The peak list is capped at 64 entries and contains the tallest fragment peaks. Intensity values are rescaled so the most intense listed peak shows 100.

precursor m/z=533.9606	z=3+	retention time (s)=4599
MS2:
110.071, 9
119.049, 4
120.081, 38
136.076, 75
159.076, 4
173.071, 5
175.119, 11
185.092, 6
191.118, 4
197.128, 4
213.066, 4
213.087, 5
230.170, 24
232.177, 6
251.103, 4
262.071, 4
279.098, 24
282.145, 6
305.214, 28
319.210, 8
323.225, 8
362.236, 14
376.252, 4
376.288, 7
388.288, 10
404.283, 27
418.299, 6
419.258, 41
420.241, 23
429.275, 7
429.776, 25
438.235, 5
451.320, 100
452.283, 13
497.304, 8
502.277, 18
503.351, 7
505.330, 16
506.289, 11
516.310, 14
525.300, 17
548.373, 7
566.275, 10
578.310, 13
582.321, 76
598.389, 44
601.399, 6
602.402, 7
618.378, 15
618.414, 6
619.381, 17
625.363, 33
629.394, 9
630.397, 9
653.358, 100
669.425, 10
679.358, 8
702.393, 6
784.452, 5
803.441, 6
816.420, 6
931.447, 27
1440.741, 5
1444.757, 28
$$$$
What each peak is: y(1) = 451.320; y(2) = 598.389; y(3) = 669.425; y(4) = 784.452; b(1) = 362.236; b(2) = 525.300; b(3) = 582.321; b(4) = 653.358; b(5) = 816.420; b(6) = 931.447; a(2) = 497.304; a(4) = 625.363; internal-YD-CO = 251.103; internal-YD = 279.098; Imm-F = 120.081; Imm-Y = 136.076; whole tag = 305.214
Peptide call: (+304.21)-GYGAYDAFK(+304.21)
Confidence: 99%
Other possibilities: none found
PTMs: a TMTpro tag on the N-terminus and a TMTpro tag on K9; Share of listed intensity explained: 55%; Backbone bonds with an ion: 8 of 8; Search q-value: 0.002; Residues the ladder does not order: none

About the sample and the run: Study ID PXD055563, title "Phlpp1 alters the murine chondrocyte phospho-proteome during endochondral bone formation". The sample material stems from Mus musculus. Sample details: material: chondrocytes; extract: total protein (unenriched); fraction: 08. Proteins were subjected to digestion with trypsin. Mass spectrometer used: Orbitrap Fusion Lumos.